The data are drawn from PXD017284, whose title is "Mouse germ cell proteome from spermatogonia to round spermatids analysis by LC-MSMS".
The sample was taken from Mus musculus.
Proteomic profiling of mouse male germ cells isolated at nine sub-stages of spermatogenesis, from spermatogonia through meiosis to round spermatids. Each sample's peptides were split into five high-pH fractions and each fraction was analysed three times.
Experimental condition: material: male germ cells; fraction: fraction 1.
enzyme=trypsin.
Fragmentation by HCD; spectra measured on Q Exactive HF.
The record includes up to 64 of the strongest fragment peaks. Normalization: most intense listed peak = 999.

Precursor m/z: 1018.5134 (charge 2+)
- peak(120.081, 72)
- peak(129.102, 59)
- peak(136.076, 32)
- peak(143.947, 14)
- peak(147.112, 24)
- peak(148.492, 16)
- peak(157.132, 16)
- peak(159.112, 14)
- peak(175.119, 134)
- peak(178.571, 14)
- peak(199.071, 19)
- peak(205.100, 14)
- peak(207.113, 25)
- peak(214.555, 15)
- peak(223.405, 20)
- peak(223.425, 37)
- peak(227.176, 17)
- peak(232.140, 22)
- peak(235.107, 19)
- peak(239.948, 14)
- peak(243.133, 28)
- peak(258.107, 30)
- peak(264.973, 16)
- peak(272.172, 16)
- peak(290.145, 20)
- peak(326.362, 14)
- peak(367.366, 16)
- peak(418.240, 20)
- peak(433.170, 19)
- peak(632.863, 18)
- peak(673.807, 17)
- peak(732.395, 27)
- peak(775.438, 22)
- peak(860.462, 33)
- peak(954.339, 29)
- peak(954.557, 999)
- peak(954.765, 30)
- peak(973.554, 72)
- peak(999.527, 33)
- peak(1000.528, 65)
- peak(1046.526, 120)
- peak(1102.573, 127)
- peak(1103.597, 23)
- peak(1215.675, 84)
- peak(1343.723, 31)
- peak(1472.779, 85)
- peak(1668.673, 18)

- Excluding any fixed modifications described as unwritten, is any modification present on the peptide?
  No, nothing to report.

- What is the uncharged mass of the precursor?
  First m/z − 1.00728, then × 2: 2035.012 Da.

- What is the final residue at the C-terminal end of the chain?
  Arginine, R.

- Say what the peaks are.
  m/z 120.081: imm. F
m/z 175.119: y1
m/z 207.113: a2
m/z 235.107: b2
m/z 290.145: y2
m/z 418.240: y3
m/z 433.170: b4-H2O
m/z 732.395: y6
m/z 860.462: y7
m/z 973.554: y8
m/z 1102.573: y9
m/z 1215.675: y10
m/z 1343.723: y11
m/z 1472.779: y12

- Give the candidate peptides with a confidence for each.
  FSSELEQIELQNSIKDR, probability 0.99

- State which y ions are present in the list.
  y1, y2, y3, y6, y7, y8, y9, y10, y11 and y12.

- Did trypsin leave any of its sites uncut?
  No cut occurred after K15, so the count is 1.

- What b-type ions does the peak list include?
  b2.